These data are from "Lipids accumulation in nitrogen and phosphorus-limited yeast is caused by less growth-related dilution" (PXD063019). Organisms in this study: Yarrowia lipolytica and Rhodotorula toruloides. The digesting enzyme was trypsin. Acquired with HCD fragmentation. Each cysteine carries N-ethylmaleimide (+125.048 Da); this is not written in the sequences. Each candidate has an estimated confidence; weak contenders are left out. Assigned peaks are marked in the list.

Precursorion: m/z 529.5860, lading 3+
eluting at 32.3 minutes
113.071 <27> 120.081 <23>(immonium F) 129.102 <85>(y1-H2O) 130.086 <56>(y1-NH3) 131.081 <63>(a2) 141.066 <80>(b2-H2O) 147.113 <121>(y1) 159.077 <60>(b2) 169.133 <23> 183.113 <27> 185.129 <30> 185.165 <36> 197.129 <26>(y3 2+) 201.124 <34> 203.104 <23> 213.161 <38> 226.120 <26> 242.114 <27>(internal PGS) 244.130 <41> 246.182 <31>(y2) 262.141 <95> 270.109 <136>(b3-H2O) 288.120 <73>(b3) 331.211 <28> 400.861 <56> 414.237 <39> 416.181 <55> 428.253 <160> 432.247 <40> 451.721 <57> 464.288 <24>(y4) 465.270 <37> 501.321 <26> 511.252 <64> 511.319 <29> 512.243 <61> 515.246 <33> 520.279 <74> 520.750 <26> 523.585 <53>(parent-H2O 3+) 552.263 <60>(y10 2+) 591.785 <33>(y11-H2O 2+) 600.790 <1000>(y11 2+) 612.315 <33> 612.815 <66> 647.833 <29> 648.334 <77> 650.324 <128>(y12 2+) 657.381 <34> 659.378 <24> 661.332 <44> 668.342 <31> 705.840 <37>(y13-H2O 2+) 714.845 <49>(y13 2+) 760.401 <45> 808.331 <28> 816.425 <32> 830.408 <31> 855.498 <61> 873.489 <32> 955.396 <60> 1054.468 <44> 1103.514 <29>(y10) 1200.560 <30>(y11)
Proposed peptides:
1) GTEVPGSEHNDAFVK, probability 99%
Modifications: none
Molecular formula: C68H103N19O25
Monoisotopic mass: 1585.7372 Da
Error: -0.7 ppm
Matched intensity: 54%
Bond coverage: 8 of 14